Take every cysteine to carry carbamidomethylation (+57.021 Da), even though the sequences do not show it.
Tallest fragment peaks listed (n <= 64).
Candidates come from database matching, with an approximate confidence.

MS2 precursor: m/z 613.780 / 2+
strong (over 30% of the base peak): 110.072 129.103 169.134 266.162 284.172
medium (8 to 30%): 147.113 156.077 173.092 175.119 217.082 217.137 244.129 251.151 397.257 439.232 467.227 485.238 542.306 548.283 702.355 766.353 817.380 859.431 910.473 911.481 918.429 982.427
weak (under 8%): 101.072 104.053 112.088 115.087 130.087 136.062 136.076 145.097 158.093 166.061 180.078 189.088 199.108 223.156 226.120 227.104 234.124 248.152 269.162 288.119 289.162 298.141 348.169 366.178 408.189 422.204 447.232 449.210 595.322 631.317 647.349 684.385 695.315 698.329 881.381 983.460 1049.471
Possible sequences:
1) IMTDAM(+15.99)TGQSR (90%)
PTMs: oxidation on M6; Formula: C47H83N15O19S2; Matched intensity: 22%; Bond coverage: 7 of 10; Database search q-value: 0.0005; Protein: mRNA binding post-transcriptional regulator (NCU00768, Q7SFW1); Protein positions: 168-178; Organism: Neurospora crassa; Residues whose order the peaks leave open: I1-M2, G8-S10
Matched peaks: 101.07 Q immonium | 104.05 M immonium | 112.09 R-NH3 immonium | 158.09 y1-NH3 | 175.12 y1 | 217.14 a2 | 447.23 y4 | 548.28 y5 | 631.32 y6-CH4SO | 695.32 y6 | 702.36 y7-CH4SO | 766.35 y7 | 817.38 y8-CH4SO | 881.38 y8 | 918.43 y9-CH4SO | 982.43 y9 | 1049.47 y10-CH4SO

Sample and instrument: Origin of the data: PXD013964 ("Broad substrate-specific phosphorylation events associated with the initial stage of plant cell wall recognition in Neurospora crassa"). The biological material was derived from Neurospora crassa. The sample: strain: FGSC 2489; genotype: wild type; medium: Vogel's salts, pre-grown on 2% sucrose; treatment: D-galacturonic acid + L-rhamnose; dose: 1 mM each; time: 2 minute. Peptides were generated by digestion with trypsin. The spectra were recorded on Q Exactive.